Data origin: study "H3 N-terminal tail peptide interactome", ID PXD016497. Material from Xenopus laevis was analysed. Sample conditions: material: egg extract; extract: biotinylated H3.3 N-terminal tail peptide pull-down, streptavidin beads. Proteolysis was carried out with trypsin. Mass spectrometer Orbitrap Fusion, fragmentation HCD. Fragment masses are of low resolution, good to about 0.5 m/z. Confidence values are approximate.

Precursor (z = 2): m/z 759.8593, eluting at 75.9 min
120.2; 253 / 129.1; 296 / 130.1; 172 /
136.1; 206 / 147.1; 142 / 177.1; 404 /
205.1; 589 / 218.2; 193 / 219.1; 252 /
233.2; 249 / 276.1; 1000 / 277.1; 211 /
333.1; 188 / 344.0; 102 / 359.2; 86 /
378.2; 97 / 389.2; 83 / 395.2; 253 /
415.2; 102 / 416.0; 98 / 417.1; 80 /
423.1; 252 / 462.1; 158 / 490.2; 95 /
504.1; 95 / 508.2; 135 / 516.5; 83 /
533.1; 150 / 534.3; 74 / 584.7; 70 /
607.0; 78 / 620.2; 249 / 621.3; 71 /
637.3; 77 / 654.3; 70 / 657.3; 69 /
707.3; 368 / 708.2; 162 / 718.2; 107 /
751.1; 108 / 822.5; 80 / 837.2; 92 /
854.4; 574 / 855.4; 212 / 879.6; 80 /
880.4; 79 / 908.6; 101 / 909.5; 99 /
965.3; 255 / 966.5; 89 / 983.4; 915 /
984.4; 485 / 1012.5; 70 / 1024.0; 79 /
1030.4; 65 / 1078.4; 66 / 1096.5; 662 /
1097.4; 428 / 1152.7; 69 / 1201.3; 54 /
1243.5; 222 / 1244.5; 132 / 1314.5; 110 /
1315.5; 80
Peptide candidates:
1. GFAFIEFSSAEDAK | almost certain
Error: +0.1 ppm | Backbone bonds with an ion: 12 of 13 | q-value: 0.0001 | Observed mass: 1517.704 Da | Residues whose order the peaks leave open: G1-F2
Peak labels: 147.1 is y1, 218.2 is y2, 333.1 is y3, 462.1 is y4, 533.1 is y5, 620.2 is y6, 707.3 is y7, 854.4 is y8, 983.4 is y9, 1096.5 is y10, 1243.5 is y11, 1314.5 is y12, 205.1 is b2, 276.1 is b3, 423.1 is b4, 129.1 is y1-H2O, 965.3 is y9-H2O, 1078.4 is y10-H2O, 177.1 is a2, 395.2 is a4, 508.2 is a5, 637.3 is a6, 751.1 is precursor-H2O^2+, 621.3 is y6 isotope, 708.2 is y7 isotope, 855.4 is y8 isotope, 984.4 is y9 isotope, 1097.4 is y10 isotope, 1244.5 is y11 isotope, 1315.5 is y12 isotope